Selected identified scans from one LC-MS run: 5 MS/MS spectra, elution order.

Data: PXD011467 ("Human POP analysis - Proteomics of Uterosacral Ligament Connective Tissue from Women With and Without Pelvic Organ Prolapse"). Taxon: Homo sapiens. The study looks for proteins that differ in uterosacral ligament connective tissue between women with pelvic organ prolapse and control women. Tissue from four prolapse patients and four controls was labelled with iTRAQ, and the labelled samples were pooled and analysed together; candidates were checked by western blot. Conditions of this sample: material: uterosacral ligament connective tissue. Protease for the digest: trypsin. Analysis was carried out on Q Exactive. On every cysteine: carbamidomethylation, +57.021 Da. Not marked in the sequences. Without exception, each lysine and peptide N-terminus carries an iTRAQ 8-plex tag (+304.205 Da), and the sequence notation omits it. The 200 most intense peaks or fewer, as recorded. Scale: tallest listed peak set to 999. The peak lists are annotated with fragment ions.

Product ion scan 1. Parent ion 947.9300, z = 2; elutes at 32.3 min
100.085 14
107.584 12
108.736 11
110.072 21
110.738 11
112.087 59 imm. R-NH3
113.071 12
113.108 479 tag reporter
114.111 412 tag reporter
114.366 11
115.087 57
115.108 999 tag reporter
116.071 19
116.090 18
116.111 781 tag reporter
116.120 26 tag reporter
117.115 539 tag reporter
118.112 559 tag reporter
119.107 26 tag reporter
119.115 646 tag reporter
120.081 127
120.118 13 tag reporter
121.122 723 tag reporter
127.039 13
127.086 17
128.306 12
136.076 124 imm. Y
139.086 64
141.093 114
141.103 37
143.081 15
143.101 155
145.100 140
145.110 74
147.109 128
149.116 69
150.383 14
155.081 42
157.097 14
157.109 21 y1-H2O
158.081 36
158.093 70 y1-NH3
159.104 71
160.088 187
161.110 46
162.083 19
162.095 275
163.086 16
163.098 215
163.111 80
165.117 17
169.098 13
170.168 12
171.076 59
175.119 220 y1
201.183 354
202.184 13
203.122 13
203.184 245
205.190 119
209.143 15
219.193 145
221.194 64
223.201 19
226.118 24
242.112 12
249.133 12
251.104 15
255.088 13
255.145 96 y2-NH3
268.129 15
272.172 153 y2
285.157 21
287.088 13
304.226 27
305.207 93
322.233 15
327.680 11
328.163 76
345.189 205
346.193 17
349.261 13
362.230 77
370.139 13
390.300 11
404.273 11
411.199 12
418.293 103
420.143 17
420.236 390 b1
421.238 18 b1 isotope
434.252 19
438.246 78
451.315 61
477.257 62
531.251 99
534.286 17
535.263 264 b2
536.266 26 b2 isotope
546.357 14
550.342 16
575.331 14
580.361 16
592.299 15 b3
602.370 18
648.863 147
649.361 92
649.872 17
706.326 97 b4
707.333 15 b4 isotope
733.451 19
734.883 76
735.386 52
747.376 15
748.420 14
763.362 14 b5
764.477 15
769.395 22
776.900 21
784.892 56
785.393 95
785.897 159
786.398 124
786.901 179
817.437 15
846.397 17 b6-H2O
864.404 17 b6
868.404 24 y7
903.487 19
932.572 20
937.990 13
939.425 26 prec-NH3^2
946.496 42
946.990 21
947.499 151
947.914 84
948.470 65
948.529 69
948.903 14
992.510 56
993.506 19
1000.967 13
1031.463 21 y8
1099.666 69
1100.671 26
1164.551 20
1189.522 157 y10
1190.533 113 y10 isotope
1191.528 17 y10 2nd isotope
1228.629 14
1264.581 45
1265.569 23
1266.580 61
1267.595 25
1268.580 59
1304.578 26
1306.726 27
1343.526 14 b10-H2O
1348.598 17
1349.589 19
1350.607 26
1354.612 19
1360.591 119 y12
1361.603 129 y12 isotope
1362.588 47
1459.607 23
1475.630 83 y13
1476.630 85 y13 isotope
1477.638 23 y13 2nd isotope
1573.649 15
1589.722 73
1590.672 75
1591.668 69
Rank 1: DN(+0.98)GNGTYSCSYVPR (prob. 0.85); DNGN(+0.98)GTYSCSYVPR (prob. 0.10)
The peaks do not settle the modification site.
Chemical formula: C72[13C]7H119N22[15N]O29S
Protein: Filamin-A (FLNA, P21333)
Protein positions: 725-738
Order not shown by the fragments: S8-V12

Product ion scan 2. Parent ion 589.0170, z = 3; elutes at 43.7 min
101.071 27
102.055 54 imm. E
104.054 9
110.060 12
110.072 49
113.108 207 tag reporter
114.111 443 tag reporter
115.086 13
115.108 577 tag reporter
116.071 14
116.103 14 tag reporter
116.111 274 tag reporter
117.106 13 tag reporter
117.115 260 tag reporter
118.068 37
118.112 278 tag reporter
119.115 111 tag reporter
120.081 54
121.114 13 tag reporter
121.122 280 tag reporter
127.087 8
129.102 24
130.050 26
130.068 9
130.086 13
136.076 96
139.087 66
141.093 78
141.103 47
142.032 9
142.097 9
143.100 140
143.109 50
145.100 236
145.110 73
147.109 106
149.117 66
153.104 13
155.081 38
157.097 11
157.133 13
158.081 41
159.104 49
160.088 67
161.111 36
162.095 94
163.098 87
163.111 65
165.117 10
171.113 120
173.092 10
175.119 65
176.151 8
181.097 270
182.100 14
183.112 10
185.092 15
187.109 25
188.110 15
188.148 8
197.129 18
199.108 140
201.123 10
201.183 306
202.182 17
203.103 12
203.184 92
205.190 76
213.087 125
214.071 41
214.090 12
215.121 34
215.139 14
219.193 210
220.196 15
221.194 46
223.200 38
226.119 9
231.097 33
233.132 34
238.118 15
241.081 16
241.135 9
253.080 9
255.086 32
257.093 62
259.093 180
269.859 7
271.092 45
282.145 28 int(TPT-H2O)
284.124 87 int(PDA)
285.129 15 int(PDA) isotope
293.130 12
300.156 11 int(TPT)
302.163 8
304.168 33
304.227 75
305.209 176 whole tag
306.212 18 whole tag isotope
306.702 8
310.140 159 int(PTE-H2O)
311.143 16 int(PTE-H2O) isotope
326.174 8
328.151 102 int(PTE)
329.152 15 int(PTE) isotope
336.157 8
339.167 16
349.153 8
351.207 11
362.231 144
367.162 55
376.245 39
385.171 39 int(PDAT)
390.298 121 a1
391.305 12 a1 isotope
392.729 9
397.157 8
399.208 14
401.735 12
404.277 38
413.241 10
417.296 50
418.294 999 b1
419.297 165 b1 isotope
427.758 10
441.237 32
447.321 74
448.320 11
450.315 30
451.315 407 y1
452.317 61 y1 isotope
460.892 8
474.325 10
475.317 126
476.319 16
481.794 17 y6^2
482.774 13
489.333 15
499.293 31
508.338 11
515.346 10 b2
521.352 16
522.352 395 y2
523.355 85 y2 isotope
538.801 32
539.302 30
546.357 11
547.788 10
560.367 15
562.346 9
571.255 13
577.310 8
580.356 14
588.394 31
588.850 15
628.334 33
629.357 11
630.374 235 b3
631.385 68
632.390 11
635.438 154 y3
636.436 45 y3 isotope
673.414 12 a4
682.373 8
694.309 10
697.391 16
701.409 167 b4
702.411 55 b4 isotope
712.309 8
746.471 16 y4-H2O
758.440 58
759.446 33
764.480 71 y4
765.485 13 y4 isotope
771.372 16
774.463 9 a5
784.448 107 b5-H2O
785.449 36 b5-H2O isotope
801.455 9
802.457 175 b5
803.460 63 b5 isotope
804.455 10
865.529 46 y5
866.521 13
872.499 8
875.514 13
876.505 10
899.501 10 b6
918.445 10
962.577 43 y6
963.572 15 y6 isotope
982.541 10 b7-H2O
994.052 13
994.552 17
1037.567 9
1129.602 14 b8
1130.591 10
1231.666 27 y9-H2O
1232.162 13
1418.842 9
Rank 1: LPDATPTELAK as its M+1 isotope (prob. 0.99)
Chemical formula: C65[13C]14H134N18[15N]2O24
Protein: Vitamin D-binding protein (GC, P02774)
Protein positions: 430-440
Order not shown by the fragments: none

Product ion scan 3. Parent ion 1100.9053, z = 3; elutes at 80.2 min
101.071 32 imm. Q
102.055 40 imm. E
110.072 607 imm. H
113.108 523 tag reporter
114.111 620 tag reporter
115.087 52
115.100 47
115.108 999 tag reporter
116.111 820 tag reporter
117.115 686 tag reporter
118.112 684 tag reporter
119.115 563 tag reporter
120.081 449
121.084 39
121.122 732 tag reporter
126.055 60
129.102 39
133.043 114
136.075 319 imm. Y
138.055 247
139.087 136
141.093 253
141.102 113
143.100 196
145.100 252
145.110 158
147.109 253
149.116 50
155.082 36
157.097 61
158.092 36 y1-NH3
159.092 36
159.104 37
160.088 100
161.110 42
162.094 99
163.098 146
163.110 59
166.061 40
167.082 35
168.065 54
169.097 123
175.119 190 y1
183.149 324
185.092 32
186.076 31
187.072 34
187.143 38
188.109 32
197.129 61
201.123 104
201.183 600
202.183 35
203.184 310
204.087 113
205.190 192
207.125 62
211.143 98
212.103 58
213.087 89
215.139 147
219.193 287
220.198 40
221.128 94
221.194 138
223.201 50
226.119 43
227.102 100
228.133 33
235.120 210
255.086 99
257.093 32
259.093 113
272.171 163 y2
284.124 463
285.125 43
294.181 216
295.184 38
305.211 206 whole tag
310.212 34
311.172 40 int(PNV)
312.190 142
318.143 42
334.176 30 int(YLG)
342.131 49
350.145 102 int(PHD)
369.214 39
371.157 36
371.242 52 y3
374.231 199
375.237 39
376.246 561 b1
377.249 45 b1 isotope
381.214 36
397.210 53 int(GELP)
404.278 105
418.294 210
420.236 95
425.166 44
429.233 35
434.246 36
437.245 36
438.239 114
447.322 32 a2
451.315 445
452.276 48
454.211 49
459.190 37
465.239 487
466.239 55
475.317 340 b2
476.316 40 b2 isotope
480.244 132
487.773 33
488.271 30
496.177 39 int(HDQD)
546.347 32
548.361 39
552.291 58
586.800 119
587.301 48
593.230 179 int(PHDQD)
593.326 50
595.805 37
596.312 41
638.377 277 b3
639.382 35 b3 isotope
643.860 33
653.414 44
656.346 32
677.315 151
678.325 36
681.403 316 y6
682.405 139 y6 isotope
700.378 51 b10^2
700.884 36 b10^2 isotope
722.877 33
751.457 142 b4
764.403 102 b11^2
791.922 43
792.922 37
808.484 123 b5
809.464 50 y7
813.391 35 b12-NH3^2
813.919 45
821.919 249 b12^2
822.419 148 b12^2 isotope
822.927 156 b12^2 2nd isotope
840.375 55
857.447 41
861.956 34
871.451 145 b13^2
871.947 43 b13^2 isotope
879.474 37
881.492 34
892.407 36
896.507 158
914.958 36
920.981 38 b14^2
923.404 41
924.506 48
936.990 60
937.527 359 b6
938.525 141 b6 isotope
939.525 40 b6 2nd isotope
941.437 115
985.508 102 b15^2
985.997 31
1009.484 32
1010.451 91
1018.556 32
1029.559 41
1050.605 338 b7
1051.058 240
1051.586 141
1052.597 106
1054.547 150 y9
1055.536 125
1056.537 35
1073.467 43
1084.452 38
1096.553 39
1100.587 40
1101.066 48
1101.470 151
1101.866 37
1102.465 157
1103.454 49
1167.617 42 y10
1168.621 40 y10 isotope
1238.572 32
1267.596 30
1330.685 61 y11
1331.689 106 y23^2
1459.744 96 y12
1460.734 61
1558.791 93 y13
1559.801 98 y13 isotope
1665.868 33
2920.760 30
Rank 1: AVYLGELPHDQDVVEYIMNQPNVVPR as its M+1 isotope (prob. 0.99)
Chemical formula: C141[13C]7H231N38[15N]O44S
Protein: UDP-glucose:glycoprotein glucosyltransferase 1 (UGGT1, Q9NYU2)
Protein positions: 669-694
Order not shown by the fragments: P8-D10, M18-N19, P21-V23

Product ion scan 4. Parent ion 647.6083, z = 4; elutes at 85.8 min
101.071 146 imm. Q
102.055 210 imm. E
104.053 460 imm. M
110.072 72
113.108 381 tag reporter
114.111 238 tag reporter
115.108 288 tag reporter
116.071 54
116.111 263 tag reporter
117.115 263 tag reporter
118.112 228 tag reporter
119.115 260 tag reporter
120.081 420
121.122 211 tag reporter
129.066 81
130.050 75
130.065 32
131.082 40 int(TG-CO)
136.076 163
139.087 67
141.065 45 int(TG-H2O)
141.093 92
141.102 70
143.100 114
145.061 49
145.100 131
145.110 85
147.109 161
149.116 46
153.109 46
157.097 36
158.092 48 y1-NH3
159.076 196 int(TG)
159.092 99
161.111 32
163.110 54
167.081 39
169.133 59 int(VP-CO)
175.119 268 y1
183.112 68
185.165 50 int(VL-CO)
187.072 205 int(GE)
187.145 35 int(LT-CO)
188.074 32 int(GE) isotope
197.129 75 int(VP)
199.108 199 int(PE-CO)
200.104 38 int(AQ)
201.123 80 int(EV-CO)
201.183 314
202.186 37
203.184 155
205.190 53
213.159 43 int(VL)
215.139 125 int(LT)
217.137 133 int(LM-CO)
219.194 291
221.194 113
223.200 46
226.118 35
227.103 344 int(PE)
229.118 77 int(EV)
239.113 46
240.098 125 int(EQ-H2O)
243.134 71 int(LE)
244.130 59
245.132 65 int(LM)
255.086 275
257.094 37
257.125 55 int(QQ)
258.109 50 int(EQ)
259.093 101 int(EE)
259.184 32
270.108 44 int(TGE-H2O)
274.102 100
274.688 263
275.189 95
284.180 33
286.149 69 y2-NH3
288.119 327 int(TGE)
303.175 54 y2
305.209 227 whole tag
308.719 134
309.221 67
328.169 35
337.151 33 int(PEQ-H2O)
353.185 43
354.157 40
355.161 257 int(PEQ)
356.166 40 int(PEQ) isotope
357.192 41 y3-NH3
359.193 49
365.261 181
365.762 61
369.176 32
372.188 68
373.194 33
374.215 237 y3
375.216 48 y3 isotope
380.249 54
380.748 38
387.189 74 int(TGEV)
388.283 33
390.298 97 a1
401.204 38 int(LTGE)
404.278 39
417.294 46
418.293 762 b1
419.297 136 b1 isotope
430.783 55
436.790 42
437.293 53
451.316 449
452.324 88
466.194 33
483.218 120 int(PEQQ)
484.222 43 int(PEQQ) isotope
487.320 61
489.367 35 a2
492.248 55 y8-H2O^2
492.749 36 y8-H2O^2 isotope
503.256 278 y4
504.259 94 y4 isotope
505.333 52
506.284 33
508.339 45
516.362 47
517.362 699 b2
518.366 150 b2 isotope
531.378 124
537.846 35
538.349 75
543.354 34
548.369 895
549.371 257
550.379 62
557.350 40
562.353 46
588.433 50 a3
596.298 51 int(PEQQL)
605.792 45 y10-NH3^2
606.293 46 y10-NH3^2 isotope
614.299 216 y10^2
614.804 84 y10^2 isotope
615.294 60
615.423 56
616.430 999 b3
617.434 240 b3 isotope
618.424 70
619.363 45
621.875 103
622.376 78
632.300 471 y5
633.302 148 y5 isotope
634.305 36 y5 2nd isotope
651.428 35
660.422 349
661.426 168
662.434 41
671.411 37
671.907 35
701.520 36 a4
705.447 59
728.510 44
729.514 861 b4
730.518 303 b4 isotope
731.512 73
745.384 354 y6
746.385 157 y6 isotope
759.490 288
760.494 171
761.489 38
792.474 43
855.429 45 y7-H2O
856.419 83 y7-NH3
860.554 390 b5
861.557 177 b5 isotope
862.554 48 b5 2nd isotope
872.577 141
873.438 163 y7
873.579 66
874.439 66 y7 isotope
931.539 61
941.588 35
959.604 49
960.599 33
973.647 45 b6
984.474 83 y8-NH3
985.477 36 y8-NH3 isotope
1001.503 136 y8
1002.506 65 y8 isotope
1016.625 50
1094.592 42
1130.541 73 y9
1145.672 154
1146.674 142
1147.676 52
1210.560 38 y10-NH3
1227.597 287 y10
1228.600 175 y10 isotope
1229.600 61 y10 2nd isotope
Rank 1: IVVLMLTGEVPEQQLEEAQR as its M+1 isotope (prob. 0.99)
Chemical formula: C106[13C]7H192N29[15N]O36S
Protein: Collagen alpha-3(VI) chain (COL6A3, P12111)
Protein positions: 2738-2757
Order not shown by the fragments: T7-V10

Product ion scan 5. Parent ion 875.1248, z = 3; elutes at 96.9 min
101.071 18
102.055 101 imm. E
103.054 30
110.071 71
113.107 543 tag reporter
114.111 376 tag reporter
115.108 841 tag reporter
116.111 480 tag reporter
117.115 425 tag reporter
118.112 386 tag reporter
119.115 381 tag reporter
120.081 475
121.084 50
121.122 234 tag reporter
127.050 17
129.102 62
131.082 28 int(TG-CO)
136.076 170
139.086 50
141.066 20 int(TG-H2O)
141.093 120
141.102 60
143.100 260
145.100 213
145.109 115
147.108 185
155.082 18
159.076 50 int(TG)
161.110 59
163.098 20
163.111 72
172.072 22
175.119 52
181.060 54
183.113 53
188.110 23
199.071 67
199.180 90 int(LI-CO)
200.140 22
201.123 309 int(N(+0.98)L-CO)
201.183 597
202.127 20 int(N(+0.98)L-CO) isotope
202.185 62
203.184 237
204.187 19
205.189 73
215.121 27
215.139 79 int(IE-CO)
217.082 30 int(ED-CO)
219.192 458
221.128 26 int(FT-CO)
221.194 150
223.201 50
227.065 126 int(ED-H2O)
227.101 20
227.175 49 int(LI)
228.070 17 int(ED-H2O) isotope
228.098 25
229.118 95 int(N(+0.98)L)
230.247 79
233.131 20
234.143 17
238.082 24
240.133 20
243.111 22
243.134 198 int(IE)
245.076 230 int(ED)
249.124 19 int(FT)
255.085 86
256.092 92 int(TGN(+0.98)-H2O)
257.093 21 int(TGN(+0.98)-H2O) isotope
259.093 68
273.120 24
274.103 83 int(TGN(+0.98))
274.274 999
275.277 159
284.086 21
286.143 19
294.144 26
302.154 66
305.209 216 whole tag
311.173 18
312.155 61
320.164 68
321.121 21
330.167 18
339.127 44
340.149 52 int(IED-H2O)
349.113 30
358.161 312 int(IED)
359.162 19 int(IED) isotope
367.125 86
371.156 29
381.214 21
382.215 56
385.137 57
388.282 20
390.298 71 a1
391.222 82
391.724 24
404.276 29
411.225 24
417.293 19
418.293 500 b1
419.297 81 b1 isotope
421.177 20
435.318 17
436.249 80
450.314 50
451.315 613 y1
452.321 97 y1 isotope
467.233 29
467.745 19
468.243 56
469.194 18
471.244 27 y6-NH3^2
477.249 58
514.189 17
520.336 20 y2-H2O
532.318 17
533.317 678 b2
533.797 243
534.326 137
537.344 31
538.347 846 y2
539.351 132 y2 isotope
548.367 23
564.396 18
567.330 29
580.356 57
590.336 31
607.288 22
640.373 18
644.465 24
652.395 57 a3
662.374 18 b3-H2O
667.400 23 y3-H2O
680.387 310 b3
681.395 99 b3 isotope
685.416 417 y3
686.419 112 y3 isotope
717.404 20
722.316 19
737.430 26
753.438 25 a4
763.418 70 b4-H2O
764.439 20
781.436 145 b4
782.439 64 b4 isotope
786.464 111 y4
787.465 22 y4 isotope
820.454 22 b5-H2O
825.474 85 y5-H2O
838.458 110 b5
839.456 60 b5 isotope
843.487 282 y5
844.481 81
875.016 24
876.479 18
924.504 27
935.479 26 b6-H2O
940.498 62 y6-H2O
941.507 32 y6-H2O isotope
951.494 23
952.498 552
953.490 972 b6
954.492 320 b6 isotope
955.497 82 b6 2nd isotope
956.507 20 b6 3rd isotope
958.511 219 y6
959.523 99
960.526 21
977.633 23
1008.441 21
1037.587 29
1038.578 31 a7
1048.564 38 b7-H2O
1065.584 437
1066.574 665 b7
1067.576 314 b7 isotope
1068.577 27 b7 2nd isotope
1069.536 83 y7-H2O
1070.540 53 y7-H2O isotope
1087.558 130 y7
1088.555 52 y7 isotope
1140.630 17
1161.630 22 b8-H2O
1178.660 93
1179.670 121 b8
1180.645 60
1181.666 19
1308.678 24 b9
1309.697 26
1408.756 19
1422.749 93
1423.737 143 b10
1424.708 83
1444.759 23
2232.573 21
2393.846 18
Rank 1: LDFTGN(+0.98)LIEDIEDGTFSK (prob. 0.95)
Chemical formula: C103[13C]14H183N25[15N]2O40
Protein: Mimecan (OGN, P20774)
Protein positions: 148-165
Order not shown by the fragments: none